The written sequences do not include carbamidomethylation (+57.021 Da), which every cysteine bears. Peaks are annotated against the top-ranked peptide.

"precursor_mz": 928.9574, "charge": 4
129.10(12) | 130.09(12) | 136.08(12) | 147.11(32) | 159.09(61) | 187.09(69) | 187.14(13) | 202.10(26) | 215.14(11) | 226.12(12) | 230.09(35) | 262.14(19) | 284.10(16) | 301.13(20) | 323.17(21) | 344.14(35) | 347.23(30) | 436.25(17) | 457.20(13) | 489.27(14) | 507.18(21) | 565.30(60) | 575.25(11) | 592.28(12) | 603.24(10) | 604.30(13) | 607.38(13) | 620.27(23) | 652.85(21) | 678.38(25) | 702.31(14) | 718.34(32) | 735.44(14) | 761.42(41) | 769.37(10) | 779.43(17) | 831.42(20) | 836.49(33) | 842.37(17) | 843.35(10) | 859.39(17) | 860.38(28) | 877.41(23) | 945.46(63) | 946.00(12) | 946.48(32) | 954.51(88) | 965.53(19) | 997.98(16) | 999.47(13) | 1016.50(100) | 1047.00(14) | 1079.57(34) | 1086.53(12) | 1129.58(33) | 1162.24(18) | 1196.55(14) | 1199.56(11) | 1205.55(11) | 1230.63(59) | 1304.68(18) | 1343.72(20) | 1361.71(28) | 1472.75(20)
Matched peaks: no assignments
Likeliest peptide: no peptide assigned

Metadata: The sample under study is from Trichoplusia ni. Recorded for this sample: strain: High Five cells; material: purified recombinant human UBR4/KCMF1/CALM1 complex with copurified insect proteins; extract: HisTrap affinity and size-exclusion purification. The peptides result from digestion with trypsin. Which instrument and fragmentation? Orbitrap Exploris 480 and HCD.